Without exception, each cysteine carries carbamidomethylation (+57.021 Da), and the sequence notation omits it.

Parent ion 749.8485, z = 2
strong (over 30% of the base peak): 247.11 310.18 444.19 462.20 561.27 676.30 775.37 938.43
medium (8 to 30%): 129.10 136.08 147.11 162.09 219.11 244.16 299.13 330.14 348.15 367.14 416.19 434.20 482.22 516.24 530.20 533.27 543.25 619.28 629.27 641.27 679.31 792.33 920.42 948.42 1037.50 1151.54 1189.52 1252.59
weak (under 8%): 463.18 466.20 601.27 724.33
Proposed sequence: (+26)-YGTNVYVGHGDYK
Probability: 90%
Precursor error: -4.3 ppm; Bond coverage: 10 of 12; Species: Flavobacterium johnsoniae; Residues the ladder does not order: Y1-G2, G10-D11
Marked peaks: 129.10: y1-H2O, 136.08: Imm-Y, 147.11: y1, 162.09: a1, 219.11: a2, 247.11: b2, 310.18: y2, 330.14: b3-H2O, 348.15: b3, 367.14: int(GHGD), 434.20: a4, 444.19: b4-H2O, 462.20: b4, 482.22: y4, 533.27: a5, 543.25: b5-H2O, 561.27: b5, 601.27: y5-H2O, 619.28: y5, 676.30: y6, 724.33: b6, 775.37: y7, 920.42: y8-H2O, 938.43: y8, 1037.50: y9, 1151.54: y10, 1189.52: b11, 1252.59: y11

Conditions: The sample is from Flavobacterium johnsoniae UW101. Recorded for this sample: strain: UW101; extract: SDS-PAGE gel bands, trypsin digest. Proteolytic enzyme: trypsin. Recorded on Orbitrap Fusion Lumos.